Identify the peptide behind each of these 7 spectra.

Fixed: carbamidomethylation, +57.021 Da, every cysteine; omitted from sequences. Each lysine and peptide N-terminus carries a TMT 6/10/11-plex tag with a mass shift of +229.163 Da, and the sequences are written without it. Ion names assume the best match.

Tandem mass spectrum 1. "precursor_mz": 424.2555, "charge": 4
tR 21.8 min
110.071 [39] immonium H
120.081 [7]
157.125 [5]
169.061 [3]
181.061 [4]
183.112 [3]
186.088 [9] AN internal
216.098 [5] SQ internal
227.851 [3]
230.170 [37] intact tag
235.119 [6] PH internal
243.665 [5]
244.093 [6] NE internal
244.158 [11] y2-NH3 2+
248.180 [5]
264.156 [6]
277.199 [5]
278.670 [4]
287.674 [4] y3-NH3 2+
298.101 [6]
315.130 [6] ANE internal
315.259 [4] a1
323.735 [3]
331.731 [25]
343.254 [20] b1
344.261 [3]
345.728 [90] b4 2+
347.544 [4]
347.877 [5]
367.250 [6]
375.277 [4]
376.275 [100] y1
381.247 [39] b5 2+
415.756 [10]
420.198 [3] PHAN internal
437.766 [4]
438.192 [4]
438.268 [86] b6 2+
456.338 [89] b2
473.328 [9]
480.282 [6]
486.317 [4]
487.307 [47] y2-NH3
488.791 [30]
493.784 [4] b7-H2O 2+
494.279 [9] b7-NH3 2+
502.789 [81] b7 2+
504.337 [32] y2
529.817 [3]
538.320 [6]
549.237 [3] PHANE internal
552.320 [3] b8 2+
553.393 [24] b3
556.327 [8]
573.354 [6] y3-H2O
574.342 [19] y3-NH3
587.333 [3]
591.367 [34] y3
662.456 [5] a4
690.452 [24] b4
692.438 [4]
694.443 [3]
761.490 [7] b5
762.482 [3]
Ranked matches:
- LLPHANEVSQK (99%)

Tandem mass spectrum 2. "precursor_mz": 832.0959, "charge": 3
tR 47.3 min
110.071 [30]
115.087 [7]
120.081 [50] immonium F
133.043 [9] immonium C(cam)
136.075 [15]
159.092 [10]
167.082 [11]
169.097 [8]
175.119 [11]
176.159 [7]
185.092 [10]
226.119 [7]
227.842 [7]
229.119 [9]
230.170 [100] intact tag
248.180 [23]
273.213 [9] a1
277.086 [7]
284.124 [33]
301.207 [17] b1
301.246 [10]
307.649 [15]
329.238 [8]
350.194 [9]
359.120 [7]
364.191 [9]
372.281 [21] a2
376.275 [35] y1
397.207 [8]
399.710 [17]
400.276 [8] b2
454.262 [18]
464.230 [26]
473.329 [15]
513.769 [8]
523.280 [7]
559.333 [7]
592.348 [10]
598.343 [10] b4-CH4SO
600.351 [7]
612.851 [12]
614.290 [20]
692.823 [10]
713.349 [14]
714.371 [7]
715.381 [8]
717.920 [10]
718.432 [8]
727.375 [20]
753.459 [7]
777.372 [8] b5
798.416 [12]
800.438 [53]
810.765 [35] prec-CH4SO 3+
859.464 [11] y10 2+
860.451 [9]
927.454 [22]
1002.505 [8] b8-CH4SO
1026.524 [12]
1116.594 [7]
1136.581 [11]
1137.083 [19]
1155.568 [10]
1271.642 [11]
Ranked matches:
- AVM[Oxidation]DDFAAFVEKCCK (90%)

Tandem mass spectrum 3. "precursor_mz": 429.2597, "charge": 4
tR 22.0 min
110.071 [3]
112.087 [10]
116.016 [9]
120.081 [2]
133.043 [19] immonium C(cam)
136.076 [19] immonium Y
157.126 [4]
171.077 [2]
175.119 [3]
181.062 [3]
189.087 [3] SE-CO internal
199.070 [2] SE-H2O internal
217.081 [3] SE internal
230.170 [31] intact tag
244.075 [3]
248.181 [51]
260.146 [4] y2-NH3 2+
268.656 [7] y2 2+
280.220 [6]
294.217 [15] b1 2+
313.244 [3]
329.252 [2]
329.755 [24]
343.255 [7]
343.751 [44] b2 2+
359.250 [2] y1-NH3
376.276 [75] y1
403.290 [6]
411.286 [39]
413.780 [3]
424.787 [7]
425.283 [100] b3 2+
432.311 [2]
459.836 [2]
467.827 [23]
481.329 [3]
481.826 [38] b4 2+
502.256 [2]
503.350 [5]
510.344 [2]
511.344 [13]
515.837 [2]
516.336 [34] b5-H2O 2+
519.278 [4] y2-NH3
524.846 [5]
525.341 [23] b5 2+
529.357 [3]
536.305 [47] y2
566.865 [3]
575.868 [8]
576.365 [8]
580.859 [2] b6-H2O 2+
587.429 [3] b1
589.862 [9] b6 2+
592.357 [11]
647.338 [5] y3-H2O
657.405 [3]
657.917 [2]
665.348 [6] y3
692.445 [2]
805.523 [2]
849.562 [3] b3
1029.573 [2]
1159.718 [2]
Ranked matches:
- KVYLSECK (99%)

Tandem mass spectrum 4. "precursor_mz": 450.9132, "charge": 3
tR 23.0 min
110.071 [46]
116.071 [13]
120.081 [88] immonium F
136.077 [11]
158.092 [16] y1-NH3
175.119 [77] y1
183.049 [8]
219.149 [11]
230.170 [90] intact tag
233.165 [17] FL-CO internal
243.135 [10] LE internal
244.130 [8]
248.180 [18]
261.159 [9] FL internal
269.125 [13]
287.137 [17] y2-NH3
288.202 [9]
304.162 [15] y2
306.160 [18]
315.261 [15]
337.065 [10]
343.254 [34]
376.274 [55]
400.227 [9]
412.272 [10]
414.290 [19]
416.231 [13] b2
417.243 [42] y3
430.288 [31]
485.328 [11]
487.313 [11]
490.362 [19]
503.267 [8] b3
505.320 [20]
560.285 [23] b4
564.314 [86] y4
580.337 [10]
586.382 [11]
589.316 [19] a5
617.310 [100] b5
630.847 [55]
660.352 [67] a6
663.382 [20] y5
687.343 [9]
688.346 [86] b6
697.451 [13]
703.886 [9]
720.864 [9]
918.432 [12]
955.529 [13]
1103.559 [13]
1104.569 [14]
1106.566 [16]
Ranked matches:
- GESGGAVFLER (99%)

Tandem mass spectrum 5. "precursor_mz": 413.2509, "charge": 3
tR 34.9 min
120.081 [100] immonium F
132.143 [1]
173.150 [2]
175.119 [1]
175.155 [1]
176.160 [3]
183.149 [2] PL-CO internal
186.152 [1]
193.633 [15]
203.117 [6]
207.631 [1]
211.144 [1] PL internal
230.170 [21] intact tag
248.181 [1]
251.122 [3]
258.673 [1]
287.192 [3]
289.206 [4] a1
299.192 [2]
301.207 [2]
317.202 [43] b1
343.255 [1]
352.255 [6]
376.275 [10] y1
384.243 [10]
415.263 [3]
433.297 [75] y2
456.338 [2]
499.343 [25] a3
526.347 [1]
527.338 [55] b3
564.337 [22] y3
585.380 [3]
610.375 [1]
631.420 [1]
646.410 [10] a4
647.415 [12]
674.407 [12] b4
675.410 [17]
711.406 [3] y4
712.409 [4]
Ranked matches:
- SPLFMGK (99%)

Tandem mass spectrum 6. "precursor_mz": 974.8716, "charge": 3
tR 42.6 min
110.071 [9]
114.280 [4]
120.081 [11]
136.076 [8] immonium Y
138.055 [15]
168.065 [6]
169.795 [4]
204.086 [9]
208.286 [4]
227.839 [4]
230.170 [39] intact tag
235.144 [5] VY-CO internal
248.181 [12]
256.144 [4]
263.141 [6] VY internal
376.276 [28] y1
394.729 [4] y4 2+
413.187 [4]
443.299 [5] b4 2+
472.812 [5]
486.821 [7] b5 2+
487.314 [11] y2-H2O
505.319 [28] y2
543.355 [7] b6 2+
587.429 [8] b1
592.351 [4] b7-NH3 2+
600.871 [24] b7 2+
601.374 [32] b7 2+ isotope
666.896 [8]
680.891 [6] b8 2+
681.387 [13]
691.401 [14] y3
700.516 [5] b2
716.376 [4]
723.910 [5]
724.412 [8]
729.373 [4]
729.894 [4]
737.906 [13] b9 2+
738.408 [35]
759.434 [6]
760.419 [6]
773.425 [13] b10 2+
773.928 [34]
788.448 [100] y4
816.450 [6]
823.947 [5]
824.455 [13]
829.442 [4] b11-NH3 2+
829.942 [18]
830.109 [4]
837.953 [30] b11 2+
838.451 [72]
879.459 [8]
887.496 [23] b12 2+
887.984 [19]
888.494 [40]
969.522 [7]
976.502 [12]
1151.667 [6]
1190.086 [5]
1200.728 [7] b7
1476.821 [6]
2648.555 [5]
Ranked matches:
- KLGQSLDCNAEVYVVPWEK (99%)

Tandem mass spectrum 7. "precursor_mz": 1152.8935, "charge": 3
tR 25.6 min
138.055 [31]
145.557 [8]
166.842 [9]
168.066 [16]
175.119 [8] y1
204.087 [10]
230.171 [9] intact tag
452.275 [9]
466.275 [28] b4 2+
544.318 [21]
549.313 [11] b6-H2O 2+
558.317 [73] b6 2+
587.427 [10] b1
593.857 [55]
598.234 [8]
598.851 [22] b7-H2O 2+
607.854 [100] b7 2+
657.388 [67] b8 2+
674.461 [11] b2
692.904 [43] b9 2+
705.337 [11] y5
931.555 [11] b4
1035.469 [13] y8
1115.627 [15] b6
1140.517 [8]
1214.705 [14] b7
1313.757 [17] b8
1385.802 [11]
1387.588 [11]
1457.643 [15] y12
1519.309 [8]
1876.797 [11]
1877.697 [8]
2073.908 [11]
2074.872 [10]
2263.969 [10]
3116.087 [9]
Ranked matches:
- KSPCPSVVAPVCGSDASTYSNECELQR (90%)

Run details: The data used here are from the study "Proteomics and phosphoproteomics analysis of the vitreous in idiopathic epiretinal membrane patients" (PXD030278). Taxonomy: Homo sapiens. Conditions of this sample: material: vitreous humor. Proteins were proteolysed with trypsin. Note that the data were acquired on Orbitrap Exploris 480 with HCD fragmentation.